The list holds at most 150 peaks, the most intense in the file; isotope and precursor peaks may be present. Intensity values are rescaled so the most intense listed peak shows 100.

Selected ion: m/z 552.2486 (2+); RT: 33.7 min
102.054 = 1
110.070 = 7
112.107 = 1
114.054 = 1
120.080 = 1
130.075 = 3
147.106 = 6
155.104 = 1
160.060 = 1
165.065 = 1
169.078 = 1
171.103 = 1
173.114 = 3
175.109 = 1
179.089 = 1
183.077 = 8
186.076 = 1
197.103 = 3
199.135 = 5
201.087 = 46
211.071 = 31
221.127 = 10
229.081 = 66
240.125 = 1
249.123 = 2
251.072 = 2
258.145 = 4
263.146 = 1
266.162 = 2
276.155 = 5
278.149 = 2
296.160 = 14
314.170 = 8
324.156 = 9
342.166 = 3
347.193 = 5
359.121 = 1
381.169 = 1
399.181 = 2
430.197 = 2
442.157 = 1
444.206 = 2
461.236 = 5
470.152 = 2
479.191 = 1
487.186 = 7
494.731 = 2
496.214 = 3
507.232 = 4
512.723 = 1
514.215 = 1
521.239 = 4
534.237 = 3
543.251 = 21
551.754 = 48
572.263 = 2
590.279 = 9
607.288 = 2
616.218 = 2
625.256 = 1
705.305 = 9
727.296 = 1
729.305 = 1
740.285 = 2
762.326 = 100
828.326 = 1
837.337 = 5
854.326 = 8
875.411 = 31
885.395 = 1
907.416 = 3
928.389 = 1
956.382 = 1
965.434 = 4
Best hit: [Delta:H(2)C(2)]-DSIGDENAEK
Posterior probability: 0.80
Other candidates: another sequence or form, probability 0.20
Observed mass: 1102.483 Da
Fragment matches:
102.054 → immonium E
114.054 → a1
201.087 → a2
211.071 → b2-H2O
229.081 → b2
258.145 → y2-H2O
276.155 → y2
314.170 → a3
324.156 → b3-H2O
342.166 → b3
347.193 → y3
359.121 → int. DEN
444.206 → y4-NH3
461.236 → y4
514.215 → b5
572.263 → y5-H2O
590.279 → y5
705.305 → y6
762.326 → y7
875.411 → y8

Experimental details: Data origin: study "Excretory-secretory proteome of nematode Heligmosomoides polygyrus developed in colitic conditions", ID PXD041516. The sample was obtained from Heligmosomoides polygyrus bakeri. Sample conditions: material: excretory-secretory products; time: L4 stage (6 days post infection). Proteins were subjected to digestion with trypsin. Spectrometer: LTQ Orbitrap Elite.